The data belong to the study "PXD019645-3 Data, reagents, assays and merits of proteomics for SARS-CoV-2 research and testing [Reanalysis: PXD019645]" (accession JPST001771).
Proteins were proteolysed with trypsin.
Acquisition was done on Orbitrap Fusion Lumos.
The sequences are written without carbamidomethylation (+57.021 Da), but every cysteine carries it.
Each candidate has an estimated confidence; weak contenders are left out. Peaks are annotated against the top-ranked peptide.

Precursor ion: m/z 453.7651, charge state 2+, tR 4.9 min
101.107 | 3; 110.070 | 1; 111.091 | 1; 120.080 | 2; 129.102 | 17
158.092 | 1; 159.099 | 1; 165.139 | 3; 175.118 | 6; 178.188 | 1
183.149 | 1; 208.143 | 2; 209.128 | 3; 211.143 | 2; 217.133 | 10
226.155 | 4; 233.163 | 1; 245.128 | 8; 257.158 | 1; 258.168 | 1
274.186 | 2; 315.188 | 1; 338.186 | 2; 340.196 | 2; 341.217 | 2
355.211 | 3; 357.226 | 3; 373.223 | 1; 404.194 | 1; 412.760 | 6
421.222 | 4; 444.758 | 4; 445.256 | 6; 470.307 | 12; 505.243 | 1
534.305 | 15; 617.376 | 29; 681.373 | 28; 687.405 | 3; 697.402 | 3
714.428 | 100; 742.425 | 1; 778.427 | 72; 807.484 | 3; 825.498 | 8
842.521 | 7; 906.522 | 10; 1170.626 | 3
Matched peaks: 534.305 [y4], 681.373 [y5 +F], 778.427 [y6 +P], 226.155 [b2 +KP], 373.223 [b3 +F], 129.102 [y1-H2O], 208.143 [b2-H2O], 209.128 [b2-NH3], 355.211 [b3-H2O], 101.107 [a1], 444.758 [precursor-H2O^2+], 906.522 [precursor], 120.080 [immonium F]
Best match: KPFQMKK (fair)
Neutral mass: 905.516 Da